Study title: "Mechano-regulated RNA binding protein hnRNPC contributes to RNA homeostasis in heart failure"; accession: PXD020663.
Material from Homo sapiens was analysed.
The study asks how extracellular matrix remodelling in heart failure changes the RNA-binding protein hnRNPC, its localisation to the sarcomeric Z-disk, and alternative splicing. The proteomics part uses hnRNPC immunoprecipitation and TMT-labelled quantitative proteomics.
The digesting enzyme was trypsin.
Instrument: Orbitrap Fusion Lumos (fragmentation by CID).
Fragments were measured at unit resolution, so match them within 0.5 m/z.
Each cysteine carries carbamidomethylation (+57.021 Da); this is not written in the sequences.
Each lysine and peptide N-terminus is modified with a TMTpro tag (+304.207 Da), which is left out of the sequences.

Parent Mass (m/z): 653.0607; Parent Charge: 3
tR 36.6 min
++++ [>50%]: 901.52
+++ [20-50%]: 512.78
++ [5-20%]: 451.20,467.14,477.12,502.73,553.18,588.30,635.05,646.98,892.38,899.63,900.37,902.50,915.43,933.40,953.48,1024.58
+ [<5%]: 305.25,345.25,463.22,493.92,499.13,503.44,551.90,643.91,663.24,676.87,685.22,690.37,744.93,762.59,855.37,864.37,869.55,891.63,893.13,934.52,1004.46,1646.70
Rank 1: KSEAPFTHK
Chance of being right: 0.99
Modified residues: only the fixed ones
Cleavages seen: 5 of 8
Observed mass: 1956.160 Da
Residues the ladder does not order: K1-E3, P5-F6
Fragment assignments: 451.20: y1+ +K, 588.30: y2+ +H, 345.25: y3++ +T, 933.40: y5+ +PF, 467.14: y5++, 1004.46: y6+ +A, 502.73: y6++, 953.48: b3+ +KSE, 477.12: b3++, 1024.58: b4+ +A, 512.78: b4++, 635.05: b6++ +PF, 685.22: b7++ +T, 915.43: y5-H2O+, 744.93: b8-H2O++, 646.98: prec-H2O+++, 934.52: y5+ iso1